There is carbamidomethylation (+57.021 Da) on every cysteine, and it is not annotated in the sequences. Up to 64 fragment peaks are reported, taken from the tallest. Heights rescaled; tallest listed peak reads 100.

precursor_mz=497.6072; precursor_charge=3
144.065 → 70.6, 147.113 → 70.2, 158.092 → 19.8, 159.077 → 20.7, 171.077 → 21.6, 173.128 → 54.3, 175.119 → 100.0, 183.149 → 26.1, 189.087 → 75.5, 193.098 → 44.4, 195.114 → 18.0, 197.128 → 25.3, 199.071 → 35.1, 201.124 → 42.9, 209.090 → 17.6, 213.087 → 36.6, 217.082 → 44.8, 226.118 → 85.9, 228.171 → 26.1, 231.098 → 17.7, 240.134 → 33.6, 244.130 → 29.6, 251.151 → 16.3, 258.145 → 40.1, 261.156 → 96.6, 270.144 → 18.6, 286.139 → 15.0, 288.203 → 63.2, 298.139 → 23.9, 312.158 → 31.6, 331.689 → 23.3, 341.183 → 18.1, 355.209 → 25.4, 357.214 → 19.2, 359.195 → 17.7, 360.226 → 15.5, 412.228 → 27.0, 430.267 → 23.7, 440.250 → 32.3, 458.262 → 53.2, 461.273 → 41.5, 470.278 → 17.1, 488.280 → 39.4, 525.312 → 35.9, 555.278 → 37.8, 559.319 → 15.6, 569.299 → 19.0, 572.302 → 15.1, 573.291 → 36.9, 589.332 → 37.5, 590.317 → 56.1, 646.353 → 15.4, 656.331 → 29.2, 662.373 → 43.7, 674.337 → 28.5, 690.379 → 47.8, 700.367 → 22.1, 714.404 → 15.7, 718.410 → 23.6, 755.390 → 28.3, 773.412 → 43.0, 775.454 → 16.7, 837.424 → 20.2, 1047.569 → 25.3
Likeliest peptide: DTVKETVKETVNK
Chance of being right: 0.99
Error: +0.7 ppm; Bond coverage: 10 of 12; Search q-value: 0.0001; Organism: Madurella mycetomatis; Stretches of unproven order: D1-T2, V3-K4
Labelled peaks: 147.113: y1, 189.087: a2, 199.071: b2-H2O, 217.082: b2, 244.130: y2-NH3, 261.156: y2, 298.139: b3-H2O, 341.183: KET-H2O internal, 357.214: VKE internal, 359.195: KET internal, 360.226: y3, 458.262: TVKE internal, 461.273: y4, 555.278: b5-H2O, 572.302: y5-H2O, 573.291: b5, 590.317: y5, 656.331: b6-H2O, 674.337: b6, 718.410: y6, 755.390: b7-H2O, 773.412: b7, 1047.569: y9

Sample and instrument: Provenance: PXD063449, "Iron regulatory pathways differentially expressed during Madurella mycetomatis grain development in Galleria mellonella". The sample was prepared from Madurella mycetomatis. The sample was digested using trypsin. Mass spectrometer Q Exactive, fragmentation HCD.